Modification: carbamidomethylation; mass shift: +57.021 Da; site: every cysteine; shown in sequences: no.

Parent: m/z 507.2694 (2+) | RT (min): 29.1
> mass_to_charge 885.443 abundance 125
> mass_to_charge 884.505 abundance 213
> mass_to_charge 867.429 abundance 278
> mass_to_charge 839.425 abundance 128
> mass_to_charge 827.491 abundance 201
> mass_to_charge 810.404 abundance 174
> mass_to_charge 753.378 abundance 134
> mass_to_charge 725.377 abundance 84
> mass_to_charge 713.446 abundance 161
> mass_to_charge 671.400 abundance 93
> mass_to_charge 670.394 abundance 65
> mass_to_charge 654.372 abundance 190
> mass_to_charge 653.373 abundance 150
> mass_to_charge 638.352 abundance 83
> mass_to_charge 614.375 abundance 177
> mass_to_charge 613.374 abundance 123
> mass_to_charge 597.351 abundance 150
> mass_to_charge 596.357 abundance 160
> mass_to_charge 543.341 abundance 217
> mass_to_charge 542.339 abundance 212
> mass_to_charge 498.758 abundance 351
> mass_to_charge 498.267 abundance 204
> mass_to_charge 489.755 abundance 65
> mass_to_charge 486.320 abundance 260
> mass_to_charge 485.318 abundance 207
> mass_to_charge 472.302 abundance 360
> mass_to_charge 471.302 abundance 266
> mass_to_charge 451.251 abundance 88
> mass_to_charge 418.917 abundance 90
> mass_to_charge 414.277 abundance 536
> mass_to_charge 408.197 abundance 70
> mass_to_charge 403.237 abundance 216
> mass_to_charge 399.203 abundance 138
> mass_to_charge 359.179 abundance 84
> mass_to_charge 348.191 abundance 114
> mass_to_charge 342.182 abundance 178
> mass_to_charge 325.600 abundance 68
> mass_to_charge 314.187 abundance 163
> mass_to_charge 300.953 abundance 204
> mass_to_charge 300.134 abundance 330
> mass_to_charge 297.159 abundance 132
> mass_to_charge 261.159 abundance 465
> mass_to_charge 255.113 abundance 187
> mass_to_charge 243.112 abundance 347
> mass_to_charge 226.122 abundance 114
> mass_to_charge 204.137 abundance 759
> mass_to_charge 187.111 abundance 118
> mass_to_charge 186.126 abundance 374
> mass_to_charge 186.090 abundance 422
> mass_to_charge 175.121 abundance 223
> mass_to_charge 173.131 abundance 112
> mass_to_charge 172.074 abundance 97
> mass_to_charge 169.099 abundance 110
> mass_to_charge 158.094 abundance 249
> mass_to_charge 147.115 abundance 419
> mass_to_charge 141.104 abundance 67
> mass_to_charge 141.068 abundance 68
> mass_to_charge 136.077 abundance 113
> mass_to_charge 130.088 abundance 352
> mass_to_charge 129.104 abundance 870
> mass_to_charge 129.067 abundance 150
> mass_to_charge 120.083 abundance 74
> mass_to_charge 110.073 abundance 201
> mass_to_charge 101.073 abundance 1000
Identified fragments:
  147.115 y_1 +K
  204.137 y_2 +G
  261.159 y_3 +G
  348.191 y_4 +S
  451.251 b_3 +RFF
  753.378 b_6 +NTS
  810.404 b_7 +G
  867.429 b_8 +G
  129.104 y_1-H2O
  130.088 y_1-NH3
  186.126 y_2-H2O
  187.111 y_2-NH3
  839.425 a_8
  498.267 parent-H2O^2+
  498.758 parent-NH3^2+
  120.083 immonium F
Rank 1: RFFNTSGGK
Estimated probability: 0.99
Monoisotopic mass: 1012.5090 Da
Precursor mass error: +15.0 ppm
Intensity explained: 35%
Backbone bonds with an ion: 5 of 8
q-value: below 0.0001
Precursor neutral mass: 1012.524 Da
Residues whose order the peaks leave open: R1-F3, N4-T5

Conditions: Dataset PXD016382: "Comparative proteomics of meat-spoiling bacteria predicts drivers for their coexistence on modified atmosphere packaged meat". Recorded for this sample: material: bacterial cells; medium: meat simulation medium; time: exponential growth phase. Digestion: trypsin. Setup: Q Exactive HF-X, HCD.